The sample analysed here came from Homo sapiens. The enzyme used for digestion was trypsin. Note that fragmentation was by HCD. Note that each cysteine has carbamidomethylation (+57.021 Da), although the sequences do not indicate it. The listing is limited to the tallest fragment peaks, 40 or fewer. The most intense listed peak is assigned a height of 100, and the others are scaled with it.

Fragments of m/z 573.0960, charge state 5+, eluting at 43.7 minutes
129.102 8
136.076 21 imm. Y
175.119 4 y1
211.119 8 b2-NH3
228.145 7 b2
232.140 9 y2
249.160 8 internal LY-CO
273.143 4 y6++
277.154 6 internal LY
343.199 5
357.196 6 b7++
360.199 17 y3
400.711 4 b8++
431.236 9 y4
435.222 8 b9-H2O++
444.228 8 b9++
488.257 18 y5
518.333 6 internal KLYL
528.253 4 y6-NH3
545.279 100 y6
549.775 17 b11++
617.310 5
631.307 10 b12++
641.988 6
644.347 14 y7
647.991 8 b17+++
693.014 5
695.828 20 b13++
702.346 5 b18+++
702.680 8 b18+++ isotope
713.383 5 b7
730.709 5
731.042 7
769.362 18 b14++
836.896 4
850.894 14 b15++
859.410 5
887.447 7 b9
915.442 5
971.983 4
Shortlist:
  ARPPGPHSSPNYEFYKLYLVGGAQGR, 99%
Elemental formula: C131H193N37O36 | Theoretical neutral mass: 2860.4409 Da | Intensity explained: 86% | Backbone bonds with an ion: 18 of 25 | Source protein: Ephrin-B3 (EFNB3, Q15768) | Residues: 65-90 | Species: Homo sapiens | Stretches of unproven order: A1-R2, P3-H7, P10-N11, K16-L17